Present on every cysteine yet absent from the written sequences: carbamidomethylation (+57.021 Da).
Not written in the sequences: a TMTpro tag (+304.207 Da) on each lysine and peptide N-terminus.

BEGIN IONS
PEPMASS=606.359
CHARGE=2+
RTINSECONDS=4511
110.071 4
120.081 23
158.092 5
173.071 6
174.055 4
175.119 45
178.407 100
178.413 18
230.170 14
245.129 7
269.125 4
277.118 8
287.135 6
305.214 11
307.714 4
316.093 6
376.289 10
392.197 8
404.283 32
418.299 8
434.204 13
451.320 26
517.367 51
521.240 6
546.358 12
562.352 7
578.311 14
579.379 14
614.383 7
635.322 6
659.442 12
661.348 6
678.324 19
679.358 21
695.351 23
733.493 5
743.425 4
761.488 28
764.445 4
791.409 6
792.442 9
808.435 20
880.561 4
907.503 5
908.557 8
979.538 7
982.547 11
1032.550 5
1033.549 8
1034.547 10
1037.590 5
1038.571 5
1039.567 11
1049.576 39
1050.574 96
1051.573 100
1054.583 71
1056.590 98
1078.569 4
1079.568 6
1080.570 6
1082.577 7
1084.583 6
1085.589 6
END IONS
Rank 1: VLPFFER
Estimated probability: 0.98
PTMs: only the fixed ones
Chemical formula: C53[13C]7H91N11[15N]2O13
Calculated monoisotopic mass: 1210.7035 Da
Intensity explained: 29%
Bonds covered: 5 of 6
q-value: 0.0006
Protein: ERO1-like protein alpha (ERO1A, Q96HE7)
Residues: 318-324
Taxon: Homo sapiens
Observed mass: 1210.703 Da
Interpreted peaks: 120.081 Imm-F, 158.092 y_1-NH3, 175.119 y_1, 287.135 y_2-NH3, 305.214 whole tag, 376.289 a_1, 392.197 PFF internal, 404.283 b_1, 434.204 y_3-NH3, 517.367 b_2, 521.240 PFFE internal, 678.324 y_5-NH3, 695.351 y_5, 733.493 a_4, 761.488 b_4, 791.409 y_6-NH3, 808.435 y_6, 880.561 a_5, 908.557 b_5, 1037.590 b_6

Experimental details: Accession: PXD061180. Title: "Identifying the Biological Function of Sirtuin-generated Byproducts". Species of origin: Homo sapiens. Sample conditions: strain: HCT116; material: cell lysate; extract: soluble fraction after 48-58 °C heat gradient; multiplexed treatments: water control, O-acetyl-ADP-ribose, ADP-ribose, nicotinamide, NAD, AMP (1 mM each). Proteins were proteolysed with trypsin. MS instrument: Orbitrap Fusion Lumos | fragmentation: HCD.